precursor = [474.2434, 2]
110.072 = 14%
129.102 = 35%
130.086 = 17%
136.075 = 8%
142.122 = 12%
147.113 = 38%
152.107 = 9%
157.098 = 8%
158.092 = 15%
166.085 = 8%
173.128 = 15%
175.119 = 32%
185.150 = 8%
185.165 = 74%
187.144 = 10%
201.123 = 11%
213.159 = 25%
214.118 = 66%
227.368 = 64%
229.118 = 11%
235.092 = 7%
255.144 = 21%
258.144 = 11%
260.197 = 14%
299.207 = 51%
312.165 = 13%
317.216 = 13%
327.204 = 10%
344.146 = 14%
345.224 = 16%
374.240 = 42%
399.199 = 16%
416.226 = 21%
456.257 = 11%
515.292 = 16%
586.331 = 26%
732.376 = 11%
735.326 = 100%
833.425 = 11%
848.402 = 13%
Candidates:
#1 VLC(mmts)AVSGPR	99%
Modified residues: methylthio (MMTS) blocking on C3; Molecular formula: C39H70N12O11S2; Precursor mass error: -0.6 ppm; Intensity explained: 43%; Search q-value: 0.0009; Source protein: Exosome complex component MTR3 (EXOSC6, Q5RKV6); Organism: Homo sapiens; Order taken from the database: S6-P8
Explained peaks: 735.326 y_7 | 185.165 a_2 | 175.119 y_1 | 586.331 y_6 | 213.159 b_2 | 416.226 y_4 | 255.144 y_2-NH3 | 515.292 y_5 | 399.199 y_4-NH3 | 158.092 y_1-NH3 | 344.146 b_3-H2O | 848.402 y_8 | 312.165 y_3-NH3 | 258.144 int(AVS)

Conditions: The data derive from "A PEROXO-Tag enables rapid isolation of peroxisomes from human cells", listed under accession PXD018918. Sample origin: Homo sapiens. The study introduces a peroxisome-targeted 3XHA epitope tag (PEROXO-Tag) and an anti-HA immunoprecipitation workflow for rapid isolation of peroxisomes from HEK293T cells, characterised by proteomics. The sample was digested using trypsin. Spectra from Q Exactive HF-X.